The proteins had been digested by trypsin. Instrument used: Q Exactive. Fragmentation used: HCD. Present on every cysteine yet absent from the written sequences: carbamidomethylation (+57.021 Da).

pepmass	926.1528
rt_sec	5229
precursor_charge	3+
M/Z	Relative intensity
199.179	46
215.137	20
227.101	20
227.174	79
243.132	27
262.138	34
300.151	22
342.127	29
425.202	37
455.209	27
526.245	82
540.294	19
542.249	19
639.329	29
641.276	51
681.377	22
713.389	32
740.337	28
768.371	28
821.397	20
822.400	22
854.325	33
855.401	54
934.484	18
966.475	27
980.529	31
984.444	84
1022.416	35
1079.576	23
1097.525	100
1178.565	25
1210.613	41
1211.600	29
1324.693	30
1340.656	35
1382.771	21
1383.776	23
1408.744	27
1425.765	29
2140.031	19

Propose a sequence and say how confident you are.
- LLLPDEIADVSTGLELLESEITYDK (0.99)

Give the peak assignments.
199.179: a2, 215.137: int(IT), 227.174: b2, 243.132: int(EI), 262.138: y2, 300.151: int(IAD), 342.127: int(PDE), 425.202: y3, 455.209: int(LPDE), 526.245: y4, 639.329: y5, 641.276: int(PDEIAD), 681.377: b6, 768.371: y6, 855.401: y7, 980.529: b9, 984.444: y8, 1079.576: b10, 1097.525: y9, 1210.613: y10, 1324.693: b13

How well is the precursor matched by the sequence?
The mass error is +1.7 ppm, as the calculated m/z is 926.1512.